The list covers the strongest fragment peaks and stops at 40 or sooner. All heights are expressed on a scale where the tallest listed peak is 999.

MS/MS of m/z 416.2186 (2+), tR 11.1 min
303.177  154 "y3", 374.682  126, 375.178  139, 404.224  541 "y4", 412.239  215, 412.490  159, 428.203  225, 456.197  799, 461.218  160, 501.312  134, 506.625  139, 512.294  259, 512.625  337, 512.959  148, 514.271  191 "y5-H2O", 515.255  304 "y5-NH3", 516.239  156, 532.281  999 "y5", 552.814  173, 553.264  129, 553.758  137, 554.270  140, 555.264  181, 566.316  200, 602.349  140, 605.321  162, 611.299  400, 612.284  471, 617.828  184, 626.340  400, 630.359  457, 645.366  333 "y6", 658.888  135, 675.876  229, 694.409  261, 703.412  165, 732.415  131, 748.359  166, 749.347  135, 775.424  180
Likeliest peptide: ADIQTGAR
Reliability: 0.99
Formula: C33H58N12O13
Calculated monoisotopic mass: 830.4246 Da
Cleavages seen: 4 of 7
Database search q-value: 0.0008
Observed mass: 830.423 Da
Residues the ladder does not order: A1-D2, G6-R8
Looks chimeric with: HGFGGVGQATHGQHNR (4+), giving 456.197 -> b5; 555.264 -> b6; 611.299 -> y5; 748.359 -> y6

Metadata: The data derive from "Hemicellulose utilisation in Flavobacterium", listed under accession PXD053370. Sample from Flavobacterium sp. F52. Sample conditions: strain: DSM2064 (UW101); material: whole cells; medium: minimal A medium with xyloglucan. The digest was prepared with trypsin. The experiment used Orbitrap Fusion as its mass spectrometer.